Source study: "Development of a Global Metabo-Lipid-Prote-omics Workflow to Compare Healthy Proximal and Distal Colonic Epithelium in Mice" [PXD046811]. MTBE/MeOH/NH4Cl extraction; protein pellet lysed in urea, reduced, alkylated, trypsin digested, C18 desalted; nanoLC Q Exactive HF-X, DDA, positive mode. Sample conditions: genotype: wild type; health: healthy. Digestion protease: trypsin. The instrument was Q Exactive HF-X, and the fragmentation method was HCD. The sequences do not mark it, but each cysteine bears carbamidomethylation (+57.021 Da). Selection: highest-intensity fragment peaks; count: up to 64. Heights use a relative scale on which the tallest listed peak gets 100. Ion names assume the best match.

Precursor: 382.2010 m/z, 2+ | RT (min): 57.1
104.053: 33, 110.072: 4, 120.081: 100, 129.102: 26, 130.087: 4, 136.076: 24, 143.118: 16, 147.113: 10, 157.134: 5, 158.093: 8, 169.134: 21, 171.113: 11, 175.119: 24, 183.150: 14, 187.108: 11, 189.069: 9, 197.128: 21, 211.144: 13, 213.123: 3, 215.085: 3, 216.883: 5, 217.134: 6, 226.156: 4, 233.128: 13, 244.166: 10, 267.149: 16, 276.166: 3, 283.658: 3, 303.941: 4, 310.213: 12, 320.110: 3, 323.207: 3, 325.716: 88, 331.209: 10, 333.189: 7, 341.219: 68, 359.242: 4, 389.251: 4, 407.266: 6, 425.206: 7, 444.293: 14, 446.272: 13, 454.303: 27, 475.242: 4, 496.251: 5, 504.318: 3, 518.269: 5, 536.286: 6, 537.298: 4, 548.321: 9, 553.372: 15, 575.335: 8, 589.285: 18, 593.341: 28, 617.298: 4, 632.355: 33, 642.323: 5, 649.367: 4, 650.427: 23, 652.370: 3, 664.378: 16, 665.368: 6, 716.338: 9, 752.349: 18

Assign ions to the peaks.
175.119 -> y1 +R, 331.209 -> y3 +GV, 444.293 -> y4 +L, 575.335 -> y5 +M, 632.355 -> y6 +G, 189.069 -> b2 +MG, 320.110 -> b3 +M, 589.285 -> b6 +LGV, 158.093 -> y1-17, 104.053 -> immonium M

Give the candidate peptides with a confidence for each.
{"MGMLGVR": "99%"}

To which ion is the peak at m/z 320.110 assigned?
The signal at m/z 320.110 corresponds to b3, namely the first 3 residues (MGM), charge 1+.

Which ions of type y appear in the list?
y1, y3, y4, y5 and y6.

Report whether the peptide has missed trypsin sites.
Missed sites: 0.